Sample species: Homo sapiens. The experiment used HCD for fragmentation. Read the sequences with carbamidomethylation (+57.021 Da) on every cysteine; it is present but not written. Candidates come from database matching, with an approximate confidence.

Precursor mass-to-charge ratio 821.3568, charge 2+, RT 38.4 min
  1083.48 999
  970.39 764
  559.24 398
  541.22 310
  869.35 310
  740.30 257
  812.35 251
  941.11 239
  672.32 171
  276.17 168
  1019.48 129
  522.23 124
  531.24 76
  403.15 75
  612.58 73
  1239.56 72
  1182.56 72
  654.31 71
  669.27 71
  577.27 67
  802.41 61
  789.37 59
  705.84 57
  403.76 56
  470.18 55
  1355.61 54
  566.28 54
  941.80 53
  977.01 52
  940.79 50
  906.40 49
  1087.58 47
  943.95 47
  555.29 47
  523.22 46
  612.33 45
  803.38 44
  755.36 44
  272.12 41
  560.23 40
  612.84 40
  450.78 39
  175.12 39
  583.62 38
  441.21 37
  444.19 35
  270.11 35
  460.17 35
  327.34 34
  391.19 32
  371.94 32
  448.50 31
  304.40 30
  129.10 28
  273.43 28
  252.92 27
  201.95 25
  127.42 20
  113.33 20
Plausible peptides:
- ASEDGVLTEAM(ox)MDTR, probable
- ASEDGVLTEAMM(ox)DTR, outside chance
These differ only in where the modification sits.
Molecular formula: C64H108N18O28S2; Calculated monoisotopic mass: 1640.7022 Da; Bond coverage: 11 of 14; Source protein: ATPase family AAA domain-containing protein 3A (ATAD3A, Q9NVI7); Precursor neutral mass: 1640.699 Da
Assignments, taking the likeliest candidate:
- y1, 175.12
- b3-H2O, 270.11
- internal-DGV, 272.12
- y2, 276.17
- y3, 391.19
- b4, 403.15
- b5, 460.17
- y4, 522.23
- a6, 531.24
- b6-H2O, 541.22
- b6, 559.24
- b7-H2O, 654.31
- y5, 669.27
- b7, 672.32
- y6, 740.30
- b8-H2O, 755.36
- p-H2O^2+, 812.35
- y7, 869.35
- y8-CH4SO, 906.40
- y8, 970.39
- y9-CH4SO, 1019.48
- y9, 1083.48
- y10, 1182.56
- y11, 1239.56